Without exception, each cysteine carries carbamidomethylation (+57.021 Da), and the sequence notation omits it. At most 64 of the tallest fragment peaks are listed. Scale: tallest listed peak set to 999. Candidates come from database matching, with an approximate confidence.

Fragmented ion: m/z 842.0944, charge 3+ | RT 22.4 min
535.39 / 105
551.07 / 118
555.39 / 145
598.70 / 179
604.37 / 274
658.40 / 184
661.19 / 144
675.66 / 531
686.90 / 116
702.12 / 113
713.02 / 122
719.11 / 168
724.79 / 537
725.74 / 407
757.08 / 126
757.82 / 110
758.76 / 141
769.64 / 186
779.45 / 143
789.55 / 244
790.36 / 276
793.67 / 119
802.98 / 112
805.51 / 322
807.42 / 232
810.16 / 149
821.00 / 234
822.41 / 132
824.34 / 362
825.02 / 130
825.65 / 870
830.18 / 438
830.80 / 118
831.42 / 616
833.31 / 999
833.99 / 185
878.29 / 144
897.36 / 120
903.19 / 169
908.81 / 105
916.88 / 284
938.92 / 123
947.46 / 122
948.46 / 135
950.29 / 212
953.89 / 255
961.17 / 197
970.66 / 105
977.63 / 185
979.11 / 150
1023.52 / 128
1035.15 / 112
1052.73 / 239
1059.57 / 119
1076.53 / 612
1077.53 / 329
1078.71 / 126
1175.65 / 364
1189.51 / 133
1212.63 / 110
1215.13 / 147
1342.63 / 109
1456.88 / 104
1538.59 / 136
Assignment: EKLRQDLEAEHVEVEDTTLNR
How sure: secure, 99%
PTMs: none
Formula: C105H174N32O40
Mass error: +1.9 ppm
Intensity explained: 31%
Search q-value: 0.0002
Neutral mass: 2523.261 Da
Order not fixed by the main ion series: E1-D6, L7-E8, A9-E10, V14-D16, T17-R21
Interpreted peaks:
535.39 / 105 unknown
551.07 / 118 unknown
555.39 / 145 unknown
598.70 / 179 unknown
604.37 / 274 y5
658.40 / 184 unknown
661.19 / 144 unknown
675.66 / 531 b11 2+
686.90 / 116 unknown
702.12 / 113 unknown
713.02 / 122 unknown
719.11 / 168 unknown
724.79 / 537 b12 2+
725.74 / 407 unknown
757.08 / 126 y13 2+
757.82 / 110 unknown
758.76 / 141 unknown
769.64 / 186 unknown
779.45 / 143 unknown
789.55 / 244 b13 2+
790.36 / 276 unknown
793.67 / 119 unknown
802.98 / 112 unknown
805.51 / 322 unknown
807.42 / 232 unknown
810.16 / 149 unknown
821.00 / 234 unknown
822.41 / 132 unknown
824.34 / 362 unknown
825.02 / 130 unknown
825.65 / 870 unknown
830.18 / 438 b14-H2O 2+
830.80 / 118 unknown
831.42 / 616 y7-NH3
833.31 / 999 unknown
833.99 / 185 unknown
878.29 / 144 y15 2+
897.36 / 120 unknown
903.19 / 169 unknown
908.81 / 105 unknown
916.88 / 284 unknown
938.92 / 123 unknown
947.46 / 122 y8
948.46 / 135 unknown
950.29 / 212 unknown
953.89 / 255 unknown
961.17 / 197 b16 2+
970.66 / 105 unknown
977.63 / 185 unknown
979.11 / 150 unknown
1023.52 / 128 unknown
1035.15 / 112 unknown
1052.73 / 239 unknown
1059.57 / 119 y9-NH3
1076.53 / 612 y9
1077.53 / 329 unknown
1078.71 / 126 unknown
1175.65 / 364 y10 or b20 2+
1189.51 / 133 unknown
1212.63 / 110 b10
1215.13 / 147 unknown
1342.63 / 109 unknown
1456.88 / 104 unknown
1538.59 / 136 unknown

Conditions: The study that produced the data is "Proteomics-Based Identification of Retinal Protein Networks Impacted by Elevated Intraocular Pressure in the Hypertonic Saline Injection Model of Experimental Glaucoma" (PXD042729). Sampled organism(s): Rattus norvegicus. Experimental condition: strain: Brown Norway; material: retina. Proteolytic enzyme: trypsin. The instrument used was LTQ Orbitrap Velos. Expect fragment mass errors of up to 0.5 m/z.